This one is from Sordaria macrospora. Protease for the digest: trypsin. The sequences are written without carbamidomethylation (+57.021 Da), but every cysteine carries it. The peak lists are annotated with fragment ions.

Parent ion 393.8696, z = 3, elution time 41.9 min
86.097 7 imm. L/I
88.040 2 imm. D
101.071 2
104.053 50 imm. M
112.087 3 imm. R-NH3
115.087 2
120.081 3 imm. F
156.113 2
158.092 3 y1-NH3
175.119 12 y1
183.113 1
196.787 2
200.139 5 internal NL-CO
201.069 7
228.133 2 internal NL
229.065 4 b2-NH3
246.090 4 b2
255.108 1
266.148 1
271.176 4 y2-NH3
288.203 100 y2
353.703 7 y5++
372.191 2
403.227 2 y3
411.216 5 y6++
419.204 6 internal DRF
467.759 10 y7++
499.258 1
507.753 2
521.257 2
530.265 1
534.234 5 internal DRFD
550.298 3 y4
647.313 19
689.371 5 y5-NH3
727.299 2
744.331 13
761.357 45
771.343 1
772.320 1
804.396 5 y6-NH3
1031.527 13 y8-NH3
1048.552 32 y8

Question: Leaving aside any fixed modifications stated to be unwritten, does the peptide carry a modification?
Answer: None to report.

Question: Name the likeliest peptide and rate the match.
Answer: {"MNLDRFDLR": "almost certain"}

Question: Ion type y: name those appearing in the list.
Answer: y1, y2, y3, y4, y5, y6, y7 and y8.

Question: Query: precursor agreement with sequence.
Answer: m/z calculated: 393.8695. Resulting error: +0.3 ppm.

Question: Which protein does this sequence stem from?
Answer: Catalase-peroxidase (katG, A0A8S8ZXI8), residues 697 to 705.

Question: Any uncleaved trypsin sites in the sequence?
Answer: 1, located after R5.